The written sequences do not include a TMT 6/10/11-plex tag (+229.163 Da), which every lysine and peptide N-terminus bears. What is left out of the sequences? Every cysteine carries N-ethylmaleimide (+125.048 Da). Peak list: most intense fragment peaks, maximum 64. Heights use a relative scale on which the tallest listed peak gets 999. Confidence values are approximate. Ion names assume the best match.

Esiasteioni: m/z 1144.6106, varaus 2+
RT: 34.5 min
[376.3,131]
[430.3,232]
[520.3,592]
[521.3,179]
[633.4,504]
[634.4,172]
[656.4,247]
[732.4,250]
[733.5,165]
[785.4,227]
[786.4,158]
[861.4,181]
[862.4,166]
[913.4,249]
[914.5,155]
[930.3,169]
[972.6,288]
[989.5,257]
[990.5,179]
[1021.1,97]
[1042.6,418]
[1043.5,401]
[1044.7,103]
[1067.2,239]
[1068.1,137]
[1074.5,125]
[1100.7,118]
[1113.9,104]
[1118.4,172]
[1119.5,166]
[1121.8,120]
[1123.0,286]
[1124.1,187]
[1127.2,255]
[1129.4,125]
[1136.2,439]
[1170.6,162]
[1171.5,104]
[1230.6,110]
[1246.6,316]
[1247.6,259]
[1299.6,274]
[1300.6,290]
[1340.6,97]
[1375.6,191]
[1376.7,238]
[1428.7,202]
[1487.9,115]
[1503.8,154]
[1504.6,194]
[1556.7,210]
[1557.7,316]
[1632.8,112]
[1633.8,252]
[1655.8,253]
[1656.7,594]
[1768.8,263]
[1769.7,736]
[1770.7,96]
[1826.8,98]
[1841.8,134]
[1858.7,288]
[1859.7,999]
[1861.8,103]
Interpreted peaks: 376.3 y1; 520.3 y3; 633.4 y4; 732.4 y5; 861.4 y6; 989.5 y7; 1118.4 y8; 1246.6 y9; 1375.6 y10; 1503.8 y11; 1632.8 y12; 430.3 b2; 656.4 b4; 785.4 b5; 913.4 b6; 1042.6 b7; 1170.6 b8; 1299.6 b9; 1556.7 b11; 1655.8 b12; 1768.8 b13; 972.6 y7-NH3; 521.3 y3 isotope; 634.4 y4 isotope; 914.5 b6 isotope; 990.5 y7 isotope; 1171.5 b8 isotope; 1247.6 y9 isotope
Ranked matches:
1. SLPEEQEQEQEVIGSK [99%]
Mods: only the fixed ones | Formula: C92[13C]8H164N22[15N]2O36 | Calculated mass: 2287.1949 Da | Error: +5.1 ppm | Bonds covered: 12 of 15 | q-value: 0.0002 | Protein match: Neurogenic locus notch homolog protein 2 (Notch2, O35516) | Protein positions: 1609-1624 | Neutral mass: 2287.207 Da | Order taken from the database: S1-L2, P3-E4, G14-S15

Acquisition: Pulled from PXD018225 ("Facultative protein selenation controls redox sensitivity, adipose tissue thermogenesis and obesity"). Species of origin: Mus musculus. The proteins underwent trypsin digestion. MS/MS on LTQ Orbitrap Velos, fragmentation by CID. Fragment m/z values are accurate only to about 0.5.